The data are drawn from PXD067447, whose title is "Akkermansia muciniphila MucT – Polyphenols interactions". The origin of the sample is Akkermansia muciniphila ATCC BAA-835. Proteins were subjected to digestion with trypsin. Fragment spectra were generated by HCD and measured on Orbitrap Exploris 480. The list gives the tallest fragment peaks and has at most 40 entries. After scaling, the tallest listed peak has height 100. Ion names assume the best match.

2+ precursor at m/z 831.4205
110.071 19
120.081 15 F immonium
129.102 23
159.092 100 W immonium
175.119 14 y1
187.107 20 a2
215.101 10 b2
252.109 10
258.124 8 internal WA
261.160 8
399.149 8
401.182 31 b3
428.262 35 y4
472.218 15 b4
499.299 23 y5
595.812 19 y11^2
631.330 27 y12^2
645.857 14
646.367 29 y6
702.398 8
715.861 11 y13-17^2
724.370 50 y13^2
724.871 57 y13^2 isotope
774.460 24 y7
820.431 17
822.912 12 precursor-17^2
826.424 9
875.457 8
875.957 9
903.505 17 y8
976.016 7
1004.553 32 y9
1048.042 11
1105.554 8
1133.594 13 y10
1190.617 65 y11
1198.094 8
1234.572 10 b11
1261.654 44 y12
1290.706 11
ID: DVWAGETEKFAPGVR [99%]
Elemental formula: C75H112N20O23; Mass error: +3.3 ppm; Explained intensity: 79%; Cleavages seen: 11 of 14; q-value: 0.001; Organism: Akkermansia muciniphila; Observed mass: 1660.826 Da; Termini: one end was not made by the enzyme